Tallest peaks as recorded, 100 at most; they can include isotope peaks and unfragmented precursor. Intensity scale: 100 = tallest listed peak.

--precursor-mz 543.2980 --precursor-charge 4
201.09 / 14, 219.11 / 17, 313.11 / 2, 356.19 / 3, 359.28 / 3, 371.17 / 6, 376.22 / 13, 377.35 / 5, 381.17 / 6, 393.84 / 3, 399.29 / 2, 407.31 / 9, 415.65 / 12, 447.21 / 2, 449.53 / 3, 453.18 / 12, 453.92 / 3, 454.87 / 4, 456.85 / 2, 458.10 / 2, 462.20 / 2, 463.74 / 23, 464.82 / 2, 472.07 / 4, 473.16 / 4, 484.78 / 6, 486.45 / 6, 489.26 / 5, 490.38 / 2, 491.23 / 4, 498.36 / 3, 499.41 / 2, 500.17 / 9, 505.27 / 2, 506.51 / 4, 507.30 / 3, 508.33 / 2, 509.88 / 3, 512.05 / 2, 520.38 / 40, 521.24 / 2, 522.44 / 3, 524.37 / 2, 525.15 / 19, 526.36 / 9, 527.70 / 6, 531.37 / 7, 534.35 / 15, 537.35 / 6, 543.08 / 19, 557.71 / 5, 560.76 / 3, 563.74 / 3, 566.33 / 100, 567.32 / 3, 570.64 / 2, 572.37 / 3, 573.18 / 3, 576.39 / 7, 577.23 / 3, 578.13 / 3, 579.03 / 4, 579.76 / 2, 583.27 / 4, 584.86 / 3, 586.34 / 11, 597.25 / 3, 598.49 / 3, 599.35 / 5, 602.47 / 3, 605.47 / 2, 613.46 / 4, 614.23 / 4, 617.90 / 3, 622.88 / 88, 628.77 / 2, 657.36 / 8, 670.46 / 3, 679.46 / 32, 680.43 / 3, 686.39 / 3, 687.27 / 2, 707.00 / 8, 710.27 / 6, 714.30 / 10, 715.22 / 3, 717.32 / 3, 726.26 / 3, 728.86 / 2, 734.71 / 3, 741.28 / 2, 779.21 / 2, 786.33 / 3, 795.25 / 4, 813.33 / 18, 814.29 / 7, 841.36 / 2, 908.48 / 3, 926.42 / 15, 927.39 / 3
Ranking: {"VTEGLVDVILYHQPDDK(tmt)": "confident, 99%"}
Modifications: a TMT 6/10/11-plex tag on K17 | Elemental formula: C95[13C]4H157N22[15N]O31 | Theoretical neutral mass: 2169.1520 Da | Precursor error: +5.0 ppm | Explained intensity: 55% | Bond coverage: 9 of 16 | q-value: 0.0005 | Source protein: Heterogeneous nuclear ribonucleoprotein R (HNRNPR, O43390) | Order not fixed by the main ion series: V1-T2, E3-L5, Y11-D15
Peak identities:
376.22,y1
491.23,y2
566.33,y7 2+
622.88,y8 2+
415.65,y8 3+
679.46,y9 2+
453.18,y9 3+
201.09,b2
500.17,b5
599.35,b6
714.30,b7
813.33,b8
407.31,b8 2+
926.42,b9
463.74,b9 2+
520.38,b10 2+
715.22,b7 isotope
814.29,b8 isotope
927.39,b9 isotope

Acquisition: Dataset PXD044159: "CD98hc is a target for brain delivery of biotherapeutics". The sample derives from Homo sapiens. Digestion protease: trypsin. Instrument and fragmentation method: Orbitrap Fusion, CID. Fragments were measured at unit resolution, so match them within 0.5 m/z.